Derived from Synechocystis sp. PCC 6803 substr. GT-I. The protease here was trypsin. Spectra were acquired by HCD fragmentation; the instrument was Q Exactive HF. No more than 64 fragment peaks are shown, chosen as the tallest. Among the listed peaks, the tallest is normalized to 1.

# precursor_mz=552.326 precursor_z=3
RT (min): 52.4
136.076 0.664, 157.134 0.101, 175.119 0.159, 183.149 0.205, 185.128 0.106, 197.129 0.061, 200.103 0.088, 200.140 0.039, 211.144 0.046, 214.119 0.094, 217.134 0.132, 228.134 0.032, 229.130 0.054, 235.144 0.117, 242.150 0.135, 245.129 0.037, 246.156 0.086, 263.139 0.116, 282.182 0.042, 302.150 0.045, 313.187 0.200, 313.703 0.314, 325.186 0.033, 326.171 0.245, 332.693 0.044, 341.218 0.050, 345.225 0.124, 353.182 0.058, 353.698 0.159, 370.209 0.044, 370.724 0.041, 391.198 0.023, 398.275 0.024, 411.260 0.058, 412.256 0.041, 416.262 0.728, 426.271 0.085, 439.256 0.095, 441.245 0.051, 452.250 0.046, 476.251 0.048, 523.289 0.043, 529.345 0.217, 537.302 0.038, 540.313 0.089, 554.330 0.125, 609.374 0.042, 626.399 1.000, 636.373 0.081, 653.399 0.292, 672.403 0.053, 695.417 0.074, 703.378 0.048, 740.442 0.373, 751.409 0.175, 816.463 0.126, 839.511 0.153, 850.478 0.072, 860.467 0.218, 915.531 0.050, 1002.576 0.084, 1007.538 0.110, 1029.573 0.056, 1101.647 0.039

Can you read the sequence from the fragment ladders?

The precursor ion (m/z 552.326, charge 3+) has a neutral mass of 1653.956 Da.

y series from the C-terminal end, starting value H2O + H+ (19.018):
y1 175.119: +156.101 = R
y2 246.156: +71.037 = A
y3 345.225: +99.069 = V
y4 416.262: +71.037 = A
y5 529.345: +113.083 = L/I
y6 626.399: +97.054 = P
y7 740.442: +114.043 = N
y8 839.511: +99.069 = V
y9 1002.576: +163.065 = Y
y10 1101.647: +99.071 = V
The gap from the last y ion to the whole peptide (MH+) is 553.32, which corresponds to a gap (residues unknown)

Start at 1.007 (a proton) and follow the b series from the N-terminus:
b2 185.128: +184.121 = possibly A + L/I (order not shown)
b3 313.187: +128.059 = Q
b4 426.271: +113.084 = L/I
b5 554.330: +128.059 = Q
b6 653.399: +99.069 = V
b7 816.463: +163.064 = Y
b8 915.531: +99.068 = V
b9 1029.573: +114.042 = N

Result: <184.121>QLQVYVNPLAVAR, incomplete where a mass is shown. L stands for leucine or isoleucine, which have the same mass.

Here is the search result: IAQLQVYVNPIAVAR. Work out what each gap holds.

IA accounts for the 184.121 gap (calc. 184.121).
Peptide mass: 1653.957 Da (calculated).

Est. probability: 99%
Fragment assignments:
ion	m/z
y6	626.399
y4	416.262
Y immonium	136.076
y7	740.442
y6^2+	313.703
b6	653.399
y5	529.345
internal PI-CO	183.149
b3	313.187
y1	175.119
y8	839.511
internal QL	242.150
b7	816.463
b5	554.330
y3	345.225
internal VY-CO	235.144
internal VY	263.139
b2	185.128
a2	157.134
internal VN	214.119
internal AQ	200.103
y2	246.156
b4	426.271
y9	1002.576
b6-NH3	636.373
b9	1029.573
y2-NH3	229.130
internal AQLQ	441.245
internal LQV	341.218
b8	915.531
internal VYVN	476.251
internal PI	211.144
internal QLQ	370.209
internal PIA	282.182
y6-NH3	609.374
y7^2+	370.724
internal QV-CO	200.140
y10	1101.647
b5-NH3	537.302
internal NPI	325.186
internal QV	228.134
a4	398.275
internal QVY	391.198